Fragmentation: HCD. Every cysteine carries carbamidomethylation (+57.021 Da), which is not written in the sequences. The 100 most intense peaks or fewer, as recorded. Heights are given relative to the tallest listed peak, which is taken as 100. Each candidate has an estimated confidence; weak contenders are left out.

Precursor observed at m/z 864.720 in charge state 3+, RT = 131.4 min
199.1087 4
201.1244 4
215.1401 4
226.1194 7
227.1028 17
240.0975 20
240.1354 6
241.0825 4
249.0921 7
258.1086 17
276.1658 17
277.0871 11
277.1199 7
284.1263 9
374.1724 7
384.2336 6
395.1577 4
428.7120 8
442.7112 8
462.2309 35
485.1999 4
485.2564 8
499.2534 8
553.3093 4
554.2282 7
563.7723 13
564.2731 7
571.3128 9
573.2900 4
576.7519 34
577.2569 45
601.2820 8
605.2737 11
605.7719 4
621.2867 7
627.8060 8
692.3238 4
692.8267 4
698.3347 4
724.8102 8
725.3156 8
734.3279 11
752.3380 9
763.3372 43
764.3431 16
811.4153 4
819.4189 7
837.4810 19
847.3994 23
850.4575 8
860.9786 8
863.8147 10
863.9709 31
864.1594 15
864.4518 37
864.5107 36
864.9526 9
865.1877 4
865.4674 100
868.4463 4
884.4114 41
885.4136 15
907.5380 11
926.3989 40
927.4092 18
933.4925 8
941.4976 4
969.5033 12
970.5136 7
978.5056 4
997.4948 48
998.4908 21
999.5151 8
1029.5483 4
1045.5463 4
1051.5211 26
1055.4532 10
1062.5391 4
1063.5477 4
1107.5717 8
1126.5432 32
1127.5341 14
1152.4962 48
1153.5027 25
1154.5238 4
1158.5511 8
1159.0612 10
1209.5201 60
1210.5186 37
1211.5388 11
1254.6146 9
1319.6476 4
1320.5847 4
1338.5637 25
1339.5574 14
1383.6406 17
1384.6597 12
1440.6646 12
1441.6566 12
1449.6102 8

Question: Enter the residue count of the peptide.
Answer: Length: 21 residues.

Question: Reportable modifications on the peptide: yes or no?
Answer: Yes, specifically oxidation on M1.

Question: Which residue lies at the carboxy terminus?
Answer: Arginine (R).

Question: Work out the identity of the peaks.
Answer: 276.1658 [y2]; 462.2309 [y4]; 577.2569 [y5]; 763.3372 [y6]; 926.3989 [y7]; 1055.4532 [y8]; 1152.4962 [y9]; 576.7519 [y9++]; 1209.5201 [y10]; 605.2737 [y10++]; 1338.5637 [y11]; 1158.5511 [y19++]; 277.0871 [b2]; 601.2820 [b5]; 698.3347 [b6]; 884.4114 [b7]; 442.7112 [b7++]; 997.4948 [b8]; 499.2534 [b8++]; 1126.5432 [b9]; 563.7723 [b9++]; 1254.6146 [b10]; 627.8060 [b10++]; 1383.6406 [b11]; 692.3238 [b11++]; 1440.6646 [b12]; 1449.6102 [y12-NH3]; 724.8102 [y12-H2O++]; 933.4925 [b8-CH4SO]; 1062.5391 [b9-CH4SO]; 1319.6476 [b11-CH4SO]; 249.0921 [a2]; 969.5033 [a8]; 199.1087 [internal EP-CO]; 227.1028 [internal EP]; 240.0975 [internal EQ-H2O]; 258.1086 [internal EQ]; 284.1263 [internal EGP]; 564.2731 [b9++ isotope]; 605.7719 [y10++ isotope]; 692.8267 [b11++ isotope]; 725.3156 [y12-H2O++ isotope]; 764.3431 [y6 isotope]; 885.4136 [b7 isotope]; 927.4092 [y7 isotope]; 970.5136 [a8 isotope]; 998.4908 [b8 isotope]; 1063.5477 [b9-CH4SO isotope]; 1153.5027 [y9 isotope]; 1159.0612 [y19++ isotope]; 1210.5186 [y10 isotope]; 1339.5574 [y11 isotope]; 1441.6566 [b12 isotope]

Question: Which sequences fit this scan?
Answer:
#1 M[Oxidation]EPRAPWIEQEGPEYWDGETR | 0.99

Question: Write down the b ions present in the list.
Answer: b2, b5, b6, b7, b8, b9, b10, b11 and b12.

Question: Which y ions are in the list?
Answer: y2, y4, y5, y6, y7, y8, y9, y10, y11 and y19.

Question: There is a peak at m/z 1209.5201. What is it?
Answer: The signal at m/z 1209.5201 is annotated y10: the last 10 residues (GPEYWDGETR), charge 1+.